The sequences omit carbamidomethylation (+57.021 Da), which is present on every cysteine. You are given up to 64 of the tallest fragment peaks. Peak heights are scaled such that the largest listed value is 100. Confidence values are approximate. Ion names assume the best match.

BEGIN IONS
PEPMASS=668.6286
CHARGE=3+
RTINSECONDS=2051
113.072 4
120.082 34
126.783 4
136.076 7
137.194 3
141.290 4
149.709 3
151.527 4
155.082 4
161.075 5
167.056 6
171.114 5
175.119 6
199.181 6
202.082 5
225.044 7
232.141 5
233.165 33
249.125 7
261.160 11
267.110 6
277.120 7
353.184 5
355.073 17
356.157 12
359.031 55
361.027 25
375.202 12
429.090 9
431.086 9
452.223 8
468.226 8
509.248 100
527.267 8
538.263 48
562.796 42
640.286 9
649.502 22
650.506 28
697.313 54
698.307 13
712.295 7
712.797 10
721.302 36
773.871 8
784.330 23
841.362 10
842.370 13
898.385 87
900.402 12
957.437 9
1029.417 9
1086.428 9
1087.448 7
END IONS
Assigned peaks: 509.248 is y5; 898.385 is y10; 697.313 is y7; 721.302 is y17 2+; 120.082 is F immonium; 233.165 is a2; 784.330 is y8; 356.157 is internal PGGGS; 375.202 is b3; 261.160 is b2; 712.797 is y17-NH3 2+; 841.362 is y9; 1029.417 is y11; 1086.428 is y12; 957.437 is b11-H2O; 640.286 is y6; 452.223 is y4; 712.295 is y17-H2O 2+; 136.076 is Y immonium; 175.119 is y1; 232.141 is y2; 202.082 is internal NS; 155.082 is internal PG
Suggested sequence: FLNSTPGGGSGMGGSGMGGYGR
Chance of being right: 0.99
Other candidates: nothing close
Calculated monoisotopic mass: 2002.8625 Da | Intensity explained: 56% | Cleavages seen: 14 of 21 | Taxon: Homo sapiens | Measured neutral mass: 2002.864 Da

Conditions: organism=Homo sapiens. Which fragmentation method? HCD.